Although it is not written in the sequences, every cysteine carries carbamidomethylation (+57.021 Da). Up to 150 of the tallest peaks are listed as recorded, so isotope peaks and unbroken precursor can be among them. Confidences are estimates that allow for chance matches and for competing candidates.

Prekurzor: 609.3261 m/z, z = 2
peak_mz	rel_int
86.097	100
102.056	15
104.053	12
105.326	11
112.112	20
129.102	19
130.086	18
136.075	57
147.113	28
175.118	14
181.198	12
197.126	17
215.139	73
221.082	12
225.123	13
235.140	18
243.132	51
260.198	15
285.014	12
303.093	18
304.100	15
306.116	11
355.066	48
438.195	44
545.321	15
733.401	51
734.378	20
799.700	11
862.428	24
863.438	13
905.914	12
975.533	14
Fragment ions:
ion	m/z
y1+	147.113
y2+	260.198
y5+	545.321
y7+	733.401
y8+	862.428
y9+	975.533
b2+	243.132
y1-H2O+	129.102
y1-NH3+	130.086
b2-H2O+	225.123
a1+	102.056
a2+	215.139
immonium L/I	86.097
immonium M	104.053
y8+ isotope	863.438
Putative peptide: ELIEGMGEVIK
P(correct): 99%
PTMs: none | Formula: C53H92N12O18S | Monoisotopic mass: 1216.6373 Da | Precursor mass error: +0.3 ppm | Intensity explained: 57% | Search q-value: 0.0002 | Taxon: Streptococcus pneumoniae | Neutral mass: 1216.638 Da | Residues the ladder does not order: E1-L2, G5-M6, G7-V9

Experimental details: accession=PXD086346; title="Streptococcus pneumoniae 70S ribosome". Organism: Streptococcus pneumoniae TIGR4. The sample: strain: TIGR4; material: purified 70S ribosome; extract: in-gel trypsin digest, three gel slices. The protein sample was treated with trypsin for digestion. Note that the instrument was Q Exactive HF.